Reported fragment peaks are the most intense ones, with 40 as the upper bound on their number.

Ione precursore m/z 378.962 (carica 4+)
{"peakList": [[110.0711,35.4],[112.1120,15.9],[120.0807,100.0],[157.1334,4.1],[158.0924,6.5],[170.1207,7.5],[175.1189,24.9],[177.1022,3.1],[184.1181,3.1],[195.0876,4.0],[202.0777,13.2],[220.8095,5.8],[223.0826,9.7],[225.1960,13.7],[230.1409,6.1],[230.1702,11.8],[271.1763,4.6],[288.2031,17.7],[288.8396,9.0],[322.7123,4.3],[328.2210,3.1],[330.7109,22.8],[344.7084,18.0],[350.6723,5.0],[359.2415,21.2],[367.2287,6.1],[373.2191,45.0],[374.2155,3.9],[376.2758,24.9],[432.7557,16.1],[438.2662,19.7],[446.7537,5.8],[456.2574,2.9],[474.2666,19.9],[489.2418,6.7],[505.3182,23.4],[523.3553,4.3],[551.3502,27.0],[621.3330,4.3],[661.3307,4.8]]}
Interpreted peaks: [(175.1189, "y1+ +R"), (288.2031, "y2+ +L"), (359.2415, "y3+ +A"), (474.2666, "y4+ +D"), (621.3330, "y5+ +F"), (367.2287, "b1+ +(tmt)-H"), (184.1181, "b1++"), (438.2662, "b2+ +A"), (551.3502, "b3+ +L"), (344.7084, "b4++ +H"), (230.1409, "b4+++"), (373.2191, "b5++ +G"), (446.7537, "b6++ +F"), (158.0924, "y1-NH3+"), (271.1763, "y2-NH3+"), (456.2574, "y4-H2O+"), (523.3553, "a3+"), (195.0876, "int HG"), (110.0711, "imm H"), (120.0807, "imm F"), (230.1702, "intact tag")]
Best match: (tmt)-HALHGFFDALR
Assignment confidence: secure
Intensity explained: 66%
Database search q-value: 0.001
Neutral mass: 1511.819 Da

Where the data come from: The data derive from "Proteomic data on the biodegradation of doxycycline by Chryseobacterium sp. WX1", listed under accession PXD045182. Source organism: Chryseobacterium sp. P567. Recorded for this sample: strain: WX1; material: cells; time: 24 h; medium: doxycycline degradation medium. Peptides were produced with trypsin as the protease. Fragmentation: HCD; instrument: Orbitrap Exploris 480.